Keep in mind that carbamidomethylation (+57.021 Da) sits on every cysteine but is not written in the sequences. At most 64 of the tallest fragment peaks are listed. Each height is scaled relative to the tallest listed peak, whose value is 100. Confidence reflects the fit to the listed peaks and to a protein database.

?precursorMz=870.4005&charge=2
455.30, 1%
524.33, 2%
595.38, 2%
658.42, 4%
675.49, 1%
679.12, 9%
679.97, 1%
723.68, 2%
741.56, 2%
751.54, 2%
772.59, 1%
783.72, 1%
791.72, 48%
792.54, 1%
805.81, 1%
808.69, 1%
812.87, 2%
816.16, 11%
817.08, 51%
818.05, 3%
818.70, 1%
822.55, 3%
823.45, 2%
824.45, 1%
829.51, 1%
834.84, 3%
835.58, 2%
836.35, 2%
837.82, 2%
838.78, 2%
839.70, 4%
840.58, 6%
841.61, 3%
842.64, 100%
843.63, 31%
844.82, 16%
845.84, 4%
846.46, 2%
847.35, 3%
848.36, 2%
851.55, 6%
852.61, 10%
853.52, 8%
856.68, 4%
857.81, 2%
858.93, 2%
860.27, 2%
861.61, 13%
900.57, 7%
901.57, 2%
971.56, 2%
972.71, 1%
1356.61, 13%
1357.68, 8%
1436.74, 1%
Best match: GTPQPCQAPQQWEGR 80%
Precursor neutral mass: 1738.786 Da
Matched peaks: 658.42 y5-NH3, 679.12 y11++, 741.56 a7, 791.72 y13++, 822.55 b8-H2O, 840.58 b8, 841.61 b8 isotope, 861.61 parent-H2O++, 900.57 y7, 901.57 y7 isotope, 971.56 y8, 972.71 y8 isotope, 1356.61 y11, 1357.68 y11 isotope

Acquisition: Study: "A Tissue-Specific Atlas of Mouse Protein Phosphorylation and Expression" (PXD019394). Species sampled: Mus musculus. Conditions of this sample: run type: fraction series; material: brain; extract: whole proteome, in-gel tryptic digest; fraction: 10. enzyme=trypsin. Fragmentation was carried out by CID, with LTQ Orbitrap as the instrument. Fragment masses are of low resolution, good to about 0.5 m/z.